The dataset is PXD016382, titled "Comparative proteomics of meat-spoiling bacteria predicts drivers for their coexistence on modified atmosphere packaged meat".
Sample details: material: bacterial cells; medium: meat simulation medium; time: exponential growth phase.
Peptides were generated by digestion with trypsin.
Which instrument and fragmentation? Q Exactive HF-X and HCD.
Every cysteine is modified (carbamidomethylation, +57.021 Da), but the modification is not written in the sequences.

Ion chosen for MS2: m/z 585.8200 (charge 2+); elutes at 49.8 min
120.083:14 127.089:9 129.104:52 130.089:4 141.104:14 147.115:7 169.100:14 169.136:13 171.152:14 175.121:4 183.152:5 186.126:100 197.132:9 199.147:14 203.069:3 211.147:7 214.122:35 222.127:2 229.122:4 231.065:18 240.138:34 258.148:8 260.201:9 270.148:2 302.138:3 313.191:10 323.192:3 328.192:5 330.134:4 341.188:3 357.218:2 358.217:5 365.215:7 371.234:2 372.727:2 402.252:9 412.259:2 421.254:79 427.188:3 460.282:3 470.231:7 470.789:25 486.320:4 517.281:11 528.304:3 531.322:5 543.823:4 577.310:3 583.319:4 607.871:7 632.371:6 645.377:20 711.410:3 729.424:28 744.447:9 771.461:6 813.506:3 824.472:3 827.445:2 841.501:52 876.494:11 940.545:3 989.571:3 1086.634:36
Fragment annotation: 175.121 y1 +R, 402.252 y3 +IN, 517.281 y4 +D, 645.377 y5 +K, 323.192 y5^2+, 744.447 y6 +V, 372.727 y6^2+, 841.501 y7 +P, 421.254 y7^2+, 470.789 y8^2+ +V, 528.304 y9^2+ +D, 231.065 b2 +DD, 330.134 b3 +V, 427.188 b4 +P, 824.472 y7-NH3, 203.069 a2, 302.138 a3, 577.310 precursor-NH3^2+, 357.218 KDI internal
Best hit: DDVPVKDINR 0.99
Calculated monoisotopic mass: 1169.6041 Da; Bond coverage: 8 of 9; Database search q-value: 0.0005; Protein: ATP synthase subunit alpha (atpA, A0A1D2K0N9); Position in protein: 446-455; Organism: Brochothrix thermosphacta; Neutral mass: 1169.625 Da